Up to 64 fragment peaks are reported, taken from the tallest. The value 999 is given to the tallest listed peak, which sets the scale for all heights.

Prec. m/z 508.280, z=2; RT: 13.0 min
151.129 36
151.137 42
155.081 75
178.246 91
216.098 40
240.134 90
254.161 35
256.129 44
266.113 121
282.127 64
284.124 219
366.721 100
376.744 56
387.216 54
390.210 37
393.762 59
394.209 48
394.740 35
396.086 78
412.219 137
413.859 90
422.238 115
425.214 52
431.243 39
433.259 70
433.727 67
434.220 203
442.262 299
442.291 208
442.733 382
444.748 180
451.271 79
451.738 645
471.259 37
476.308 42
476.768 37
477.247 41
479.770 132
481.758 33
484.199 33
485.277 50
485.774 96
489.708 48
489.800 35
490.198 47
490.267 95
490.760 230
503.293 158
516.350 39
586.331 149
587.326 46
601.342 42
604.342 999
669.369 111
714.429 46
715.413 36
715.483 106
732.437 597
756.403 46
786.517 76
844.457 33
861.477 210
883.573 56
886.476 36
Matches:
* GPEKTRSQL: 0.99
Modifications: none
Explained intensity: 54%
Cleavages seen: 8 of 8
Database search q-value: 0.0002
From protein: Syntaxin-binding protein 2 (STXBP2, Q15833)
Position in protein: 222-230
Neutral mass: 1014.545 Da
Order taken from the database: none
Peak annotations: y5 (604.34) | y6 (732.44) | b8^2 (442.73) | b3 (284.12) | y7 (861.48) | b8-17^2 (434.22) | y4 (503.29) | y5-18 (586.33) | b4 (412.22) | y8^2 (479.77) | b3-18 (266.11) | y7-18^2 (422.24) | b6 (669.37) | y6^2 (366.72) | b2 (155.08) | b8-18^2 (433.73) | b4-18 (394.21) | b7 (756.40) | y6-18 (714.43) | a3 (256.13) | int SQ (216.10) | y7^2 (431.24) | y8-17^2 (471.26) | y6-17 (715.41) | y7-17 (844.46)

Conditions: Sampled organism(s): Homo sapiens. Recorded for this sample: material: CD34-enriched hematopoietic progenitor cells from mobilized blood; clinical group: benign (no hematological malignancy); extract: HLA class I peptides (W6/32 immunoaffinity); method: nano-LC-MS/MS, Orbitrap Fusion Lumos, CID, positive. Enzyme field: none; sample not digested. Fragmentation | CID.